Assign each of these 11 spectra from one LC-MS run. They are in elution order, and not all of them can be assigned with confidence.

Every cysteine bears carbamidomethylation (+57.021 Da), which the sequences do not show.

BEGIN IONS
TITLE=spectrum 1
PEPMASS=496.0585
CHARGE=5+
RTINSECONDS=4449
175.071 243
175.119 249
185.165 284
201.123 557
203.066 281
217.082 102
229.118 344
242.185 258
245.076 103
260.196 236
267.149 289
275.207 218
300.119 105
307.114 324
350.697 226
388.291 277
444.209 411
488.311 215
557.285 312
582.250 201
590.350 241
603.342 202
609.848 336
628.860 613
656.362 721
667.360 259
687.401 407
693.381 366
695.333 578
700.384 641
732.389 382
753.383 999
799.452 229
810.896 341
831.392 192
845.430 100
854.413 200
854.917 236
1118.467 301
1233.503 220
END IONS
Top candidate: VIKDEALSDGDDLRDFPSDLKK
Estimated probability: 90%
Explained peaks:
a_2 185.165
y_2 275.207
int(PSD) 300.119
y_3 388.291
int(KDEA) 444.209
y_5 590.350
y_10++ 609.848
b_6 656.362
y_11++ 667.360
y_6 687.401
y_13++ 753.383
y_14++ 810.896
y_15++ 854.413
y_15++ isotope 854.917

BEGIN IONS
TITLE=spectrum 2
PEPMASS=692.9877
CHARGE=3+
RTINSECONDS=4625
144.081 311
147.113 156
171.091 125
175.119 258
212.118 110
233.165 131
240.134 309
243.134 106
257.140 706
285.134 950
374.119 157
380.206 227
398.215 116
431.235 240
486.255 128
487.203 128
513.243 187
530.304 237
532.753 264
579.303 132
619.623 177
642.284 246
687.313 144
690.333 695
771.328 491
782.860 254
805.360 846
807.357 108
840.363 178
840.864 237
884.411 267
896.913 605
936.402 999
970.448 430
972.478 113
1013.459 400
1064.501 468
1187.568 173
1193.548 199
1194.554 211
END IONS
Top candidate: HFIDEELEKMDCVQQR
Estimated probability: 99%
Explained peaks:
y_1 175.119
int(EL) 243.134
a_2 257.140
b_2 285.134
int(DEE) 374.119
b_3-H2O 380.206
b_3 398.215
y_3 431.235
int(IDEE) 487.203
b_4 513.243
y_4 530.304
y_8++ 532.753
b_5 642.284
p-NH3+++ 687.313
y_5 690.333
b_6 771.328
y_12++ 782.860
y_6 805.360
y_13++ 840.363
y_13++ isotope 840.864
b_7 884.411
y_14++ 896.913
y_7 936.402
y_15++ 970.448
b_8 1013.459
y_8 1064.501
y_9 1193.548
y_9 isotope 1194.554

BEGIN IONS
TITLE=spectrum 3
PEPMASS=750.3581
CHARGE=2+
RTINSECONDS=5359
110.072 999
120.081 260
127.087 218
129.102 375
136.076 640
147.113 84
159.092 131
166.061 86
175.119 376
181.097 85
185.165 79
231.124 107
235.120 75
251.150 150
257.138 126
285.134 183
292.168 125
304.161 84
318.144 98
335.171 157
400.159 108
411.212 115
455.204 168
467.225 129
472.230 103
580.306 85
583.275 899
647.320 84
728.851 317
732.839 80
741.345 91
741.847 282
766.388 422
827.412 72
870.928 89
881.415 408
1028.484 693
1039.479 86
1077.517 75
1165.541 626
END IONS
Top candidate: (carb)-YKHFDWLYER
Estimated probability: 99%
Explained peaks:
imm(H) 110.072
imm(F) 120.081
imm(Y) 136.076
imm(W) 159.092
y_1 175.119
int(HF-CO) 257.138
int(HF) 285.134
y_2 304.161
b_2-NH3 318.144
b_2 335.171
int(HFD) 400.159
b_3-NH3 455.204
y_3 467.225
b_3 472.230
y_4 580.306
y_8++ 583.275
y_9++ 647.320
p-H2O++ 741.345
p-NH3++ 741.847
y_5 766.388
y_6 881.415
y_7 1028.484
y_8 1165.541

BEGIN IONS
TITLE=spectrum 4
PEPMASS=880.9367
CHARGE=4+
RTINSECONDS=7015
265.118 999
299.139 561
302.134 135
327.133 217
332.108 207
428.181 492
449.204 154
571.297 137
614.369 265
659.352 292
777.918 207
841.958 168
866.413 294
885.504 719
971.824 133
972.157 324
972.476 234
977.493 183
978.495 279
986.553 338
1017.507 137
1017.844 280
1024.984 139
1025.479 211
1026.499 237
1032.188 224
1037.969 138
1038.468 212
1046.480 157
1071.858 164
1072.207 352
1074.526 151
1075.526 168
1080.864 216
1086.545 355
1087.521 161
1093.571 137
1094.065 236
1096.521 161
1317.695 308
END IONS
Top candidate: (carb)-TYYYNTETKQSTWEKPDDLKTPAEQLLSK
Estimated probability: 75%
Close rivals: TYYYNTETK(carb)QSTWEKPDDLKTPAEQLLSK (confidence 15%)
Too few site-determining ions to place the modification firmly.
Explained peaks, assuming the first:
y_11++ 614.369
y_14++ 777.918
y_15++ 841.958
y_8 885.504
y_9 986.553
y_26+++ 1017.507
y_26+++ isotope 1017.844
y_27+++ 1071.858
y_19++ 1093.571
y_19++ isotope 1094.065
b_27+++ 1096.521

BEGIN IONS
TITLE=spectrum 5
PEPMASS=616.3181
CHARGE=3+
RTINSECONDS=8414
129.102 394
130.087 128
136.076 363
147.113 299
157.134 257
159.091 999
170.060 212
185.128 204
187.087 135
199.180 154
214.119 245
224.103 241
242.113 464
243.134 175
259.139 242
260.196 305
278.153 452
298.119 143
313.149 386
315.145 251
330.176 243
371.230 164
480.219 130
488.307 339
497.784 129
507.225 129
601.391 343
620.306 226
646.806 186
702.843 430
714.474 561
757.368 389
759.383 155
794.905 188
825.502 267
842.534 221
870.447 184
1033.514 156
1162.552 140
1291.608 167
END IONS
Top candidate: (carb)-SKAIIEEYLHLNDMK
Estimated probability: 99%
Explained peaks:
y_1-H2O 129.102
y_1-NH3 130.087
imm(Y) 136.076
y_1 147.113
int(AI-CO) 157.134
int(AI) 185.128
b_2-NH3 242.113
int(IE) 243.134
b_2 259.139
y_2 278.153
b_3-NH3 313.149
b_3 330.176
int(HLND) 480.219
y_4 507.225
y_5 620.306
y_11++ 702.843
y_6 757.368
y_12++ 759.383
y_13++ 794.905
y_7 870.447
y_8 1033.514
y_9 1162.552
y_10 1291.608

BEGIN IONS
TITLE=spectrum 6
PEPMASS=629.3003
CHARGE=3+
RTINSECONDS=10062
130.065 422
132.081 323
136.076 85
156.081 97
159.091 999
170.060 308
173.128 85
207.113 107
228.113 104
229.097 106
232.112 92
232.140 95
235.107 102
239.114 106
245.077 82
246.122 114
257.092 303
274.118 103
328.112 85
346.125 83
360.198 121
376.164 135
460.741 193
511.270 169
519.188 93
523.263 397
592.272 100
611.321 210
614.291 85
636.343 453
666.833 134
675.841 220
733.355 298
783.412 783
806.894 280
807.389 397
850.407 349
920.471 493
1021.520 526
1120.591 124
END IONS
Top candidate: WSFDETVTHFIYQGR
Estimated probability: 99%
Explained peaks:
imm(Y) 136.076
imm(W) 159.091
int(SF-CO) 207.113
y_2 232.140
int(SF) 235.107
int(TH) 239.114
int(DE) 245.077
a_2 246.122
b_2 274.118
int(DET-H2O) 328.112
int(DET) 346.125
y_3 360.198
y_7++ 460.741
y_8++ 511.270
y_4 523.263
y_10++ 611.321
y_5 636.343
y_11-H2O++ 666.833
y_11++ 675.841
y_12++ 733.355
y_6 783.412
y_13++ 806.894
y_13++ isotope 807.389
y_14++ 850.407
y_7 920.471
y_8 1021.520
y_9 1120.591

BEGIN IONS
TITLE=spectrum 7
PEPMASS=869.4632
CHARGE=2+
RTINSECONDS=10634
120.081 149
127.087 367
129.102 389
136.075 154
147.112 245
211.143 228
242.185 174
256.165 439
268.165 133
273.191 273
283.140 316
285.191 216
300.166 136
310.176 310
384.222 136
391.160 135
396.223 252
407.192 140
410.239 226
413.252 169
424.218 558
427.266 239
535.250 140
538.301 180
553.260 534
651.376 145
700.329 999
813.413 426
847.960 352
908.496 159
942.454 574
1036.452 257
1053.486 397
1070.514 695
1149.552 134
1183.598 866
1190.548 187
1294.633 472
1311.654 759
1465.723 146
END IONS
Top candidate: AALK(carb)QLQEIFENYK
Estimated probability: 85%
Close rivals: (carb)-AALKQLQEIFENYK (confidence 15%)
Too few site-determining ions to place the modification firmly.
Explained peaks, assuming the first:
imm(F) 120.081
y_1-H2O 129.102
imm(Y) 136.075
y_1 147.112
b_3 256.165
int(LK(carb)) 285.191
int(K(carb)Q) 300.166
y_2 310.176
int(FEN) 391.160
y_3-NH3 407.192
b_4-NH3 410.239
int(LK(carb)Q) 413.252
y_3 424.218
b_4 427.266
y_4-H2O 535.250
b_5-NH3 538.301
y_4 553.260
b_6-NH3 651.376
y_5 700.329
y_6 813.413
y_7 942.454
y_8-NH3 1053.486
y_8 1070.514
y_9 1183.598
y_10-NH3 1294.633
y_10 1311.654
y_11-NH3 1465.723

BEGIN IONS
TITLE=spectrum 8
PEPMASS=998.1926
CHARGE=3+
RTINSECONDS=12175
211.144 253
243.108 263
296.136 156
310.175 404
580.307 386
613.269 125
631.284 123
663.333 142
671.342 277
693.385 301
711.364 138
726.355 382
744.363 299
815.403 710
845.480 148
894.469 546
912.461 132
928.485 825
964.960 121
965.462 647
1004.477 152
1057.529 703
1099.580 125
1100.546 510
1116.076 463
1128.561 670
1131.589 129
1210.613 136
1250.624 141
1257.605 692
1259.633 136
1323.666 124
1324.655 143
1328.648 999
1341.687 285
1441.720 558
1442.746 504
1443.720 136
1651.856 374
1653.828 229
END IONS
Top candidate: SAHFSTLAIK(carb)QNPLLAEAYSNLGNVYK
Estimated probability: 99%
Explained peaks:
int(PL) 211.144
int(QN) 243.108
b_3 296.136
y_2 310.175
y_5 580.307
b_6-H2O 613.269
b_6 631.284
b_12++ 671.342
y_6 693.385
b_13-NH3++ 711.364
b_7-H2O 726.355
b_7 744.363
b_8 815.403
y_8 894.469
b_9 928.485
y_9 1057.529
b_10 1099.580
y_20-H2O++ 1116.076
y_10 1128.561
b_11-NH3 1210.613
y_11 1257.605
b_12-H2O 1323.666
b_12-NH3 1324.655
y_12 1328.648
b_12 1341.687
y_13 1441.720
y_15 1651.856

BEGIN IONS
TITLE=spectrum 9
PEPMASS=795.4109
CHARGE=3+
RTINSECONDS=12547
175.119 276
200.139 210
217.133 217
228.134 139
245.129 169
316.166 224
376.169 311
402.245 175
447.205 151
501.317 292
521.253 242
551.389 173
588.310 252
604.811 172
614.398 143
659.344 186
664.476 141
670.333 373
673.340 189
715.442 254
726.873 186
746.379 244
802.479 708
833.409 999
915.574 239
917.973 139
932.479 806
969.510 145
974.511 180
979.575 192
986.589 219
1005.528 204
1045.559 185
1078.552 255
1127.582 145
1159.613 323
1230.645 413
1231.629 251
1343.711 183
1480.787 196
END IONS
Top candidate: MPFAWTAVHLANIVSSAGQLDR
Estimated probability: 99%
Explained peaks:
y_1 175.119
int(NI-CO) 200.139
int(PF-CO) 217.133
int(NI) 228.134
int(PF) 245.129
int(PFA) 316.166
b_3 376.169
b_4 447.205
b_9++ 521.253
y_5 588.310
y_6 659.344
b_12++ 670.333
b_13++ 726.873
y_7 746.379
y_8 833.409
y_9 932.479
y_18++ 969.510
y_10 1045.559
y_20++ 1078.552
y_11 1159.613
y_12 1230.645
y_13 1343.711
y_14 1480.787

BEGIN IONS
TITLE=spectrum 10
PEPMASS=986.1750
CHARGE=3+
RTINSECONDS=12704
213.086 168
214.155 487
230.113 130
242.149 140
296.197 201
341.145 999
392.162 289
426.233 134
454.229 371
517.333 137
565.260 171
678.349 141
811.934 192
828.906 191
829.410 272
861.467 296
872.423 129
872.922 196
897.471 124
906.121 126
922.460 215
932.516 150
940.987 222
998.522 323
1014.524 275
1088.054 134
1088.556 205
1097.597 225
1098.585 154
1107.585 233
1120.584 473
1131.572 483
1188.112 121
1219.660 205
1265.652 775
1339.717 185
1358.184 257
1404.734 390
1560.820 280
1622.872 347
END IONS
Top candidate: QLPDQISFFSGNPSVEIVHGIMHLYK
Estimated probability: 99%
Explained peaks:
int(PD) 213.086
a_2 214.155
b_2 242.149
int(PDQ) 341.145
a_4 426.233
b_4 454.229
b_5-NH3 565.260
b_6-NH3 678.349
y_14++ 811.934
y_7 861.467
y_16++ 897.471
y_17++ 940.987
y_8 998.522
y_18++ 1014.524
y_19++ 1088.054
y_19++ isotope 1088.556
y_9 1097.597
y_20++ 1131.572
y_21++ 1188.112
y_11 1339.717
y_24++ 1358.184
y_14 1622.872

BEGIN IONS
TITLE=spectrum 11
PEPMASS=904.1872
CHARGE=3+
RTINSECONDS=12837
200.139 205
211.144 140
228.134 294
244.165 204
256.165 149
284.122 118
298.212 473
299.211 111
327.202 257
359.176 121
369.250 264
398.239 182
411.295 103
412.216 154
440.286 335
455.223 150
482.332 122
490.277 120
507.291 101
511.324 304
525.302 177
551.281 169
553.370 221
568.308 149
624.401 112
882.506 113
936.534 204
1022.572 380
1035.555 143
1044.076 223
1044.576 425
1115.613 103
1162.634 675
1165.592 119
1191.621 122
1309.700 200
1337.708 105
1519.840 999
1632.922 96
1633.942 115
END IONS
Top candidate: AIILAAAPGEK(carb)LPLFPEPLHVFAPR
Estimated probability: 90%
Explained peaks:
int(LP) 211.144
int(LAA) 256.165
int(PGE) 284.122
b_3 298.212
int(LAAA) 327.202
int(ILAA) 369.250
b_4 411.295
int(PGEK(carb)) 455.223
b_5 482.332
y_4 490.277
b_6 553.370
int(PGEK(carb)L) 568.308
b_7 624.401
y_8 936.534
y_18-NH3++ 1035.555
y_18++ 1044.076
y_18++ isotope 1044.576
y_10 1162.634
y_11 1309.700
y_13 1519.840
y_14 1632.922

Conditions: The material is from Homo sapiens. Digested with trypsin. Fragmentation | HCD.